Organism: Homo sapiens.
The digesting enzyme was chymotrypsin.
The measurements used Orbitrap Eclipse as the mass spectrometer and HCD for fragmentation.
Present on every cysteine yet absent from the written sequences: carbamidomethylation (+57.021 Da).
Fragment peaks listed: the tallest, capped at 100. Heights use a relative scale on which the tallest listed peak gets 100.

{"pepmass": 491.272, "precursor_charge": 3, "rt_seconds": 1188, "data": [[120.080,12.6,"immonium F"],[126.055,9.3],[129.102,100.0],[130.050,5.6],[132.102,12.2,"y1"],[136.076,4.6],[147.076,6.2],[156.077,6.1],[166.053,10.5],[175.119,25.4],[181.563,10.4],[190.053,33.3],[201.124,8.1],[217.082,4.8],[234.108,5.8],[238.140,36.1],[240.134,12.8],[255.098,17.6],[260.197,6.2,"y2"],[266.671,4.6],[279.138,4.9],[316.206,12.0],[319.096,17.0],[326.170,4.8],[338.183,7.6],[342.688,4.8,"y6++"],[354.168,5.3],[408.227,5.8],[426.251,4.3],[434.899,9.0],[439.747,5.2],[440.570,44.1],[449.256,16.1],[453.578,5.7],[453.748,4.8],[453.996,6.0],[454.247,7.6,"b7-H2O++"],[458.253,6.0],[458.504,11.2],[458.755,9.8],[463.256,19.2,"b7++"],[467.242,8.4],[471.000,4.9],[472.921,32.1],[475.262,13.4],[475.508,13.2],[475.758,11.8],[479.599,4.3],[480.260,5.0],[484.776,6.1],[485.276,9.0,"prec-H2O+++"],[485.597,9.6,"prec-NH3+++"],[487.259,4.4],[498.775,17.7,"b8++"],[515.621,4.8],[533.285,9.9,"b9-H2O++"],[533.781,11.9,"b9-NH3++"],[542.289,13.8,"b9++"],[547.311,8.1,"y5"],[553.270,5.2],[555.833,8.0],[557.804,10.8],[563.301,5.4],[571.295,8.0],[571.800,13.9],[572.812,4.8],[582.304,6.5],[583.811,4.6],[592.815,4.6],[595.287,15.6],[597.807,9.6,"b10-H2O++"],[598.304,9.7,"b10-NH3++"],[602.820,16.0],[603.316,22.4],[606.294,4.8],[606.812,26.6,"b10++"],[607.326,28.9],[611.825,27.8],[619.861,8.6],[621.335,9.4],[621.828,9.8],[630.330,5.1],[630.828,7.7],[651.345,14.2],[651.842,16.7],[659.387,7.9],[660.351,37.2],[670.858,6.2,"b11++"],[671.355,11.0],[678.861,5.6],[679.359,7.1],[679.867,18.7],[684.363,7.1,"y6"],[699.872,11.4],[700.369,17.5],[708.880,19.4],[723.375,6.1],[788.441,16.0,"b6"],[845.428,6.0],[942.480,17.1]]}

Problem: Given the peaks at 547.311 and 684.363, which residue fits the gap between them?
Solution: Gap 137.052: histidine (H), residue mass 137.059.

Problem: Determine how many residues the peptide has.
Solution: The peptide has 12 residues.

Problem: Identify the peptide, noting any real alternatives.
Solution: KRQFVEHASEKL (almost certain, 98%)

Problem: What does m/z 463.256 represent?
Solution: You are looking at b7++ at m/z 463.256, which corresponds to the first 7 residues (KRQFVEH), charge 2+.

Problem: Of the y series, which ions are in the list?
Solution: y1, y2, y5 and y6.

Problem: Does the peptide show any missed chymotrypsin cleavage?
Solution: Cleavage was missed after F4, for a total of 1.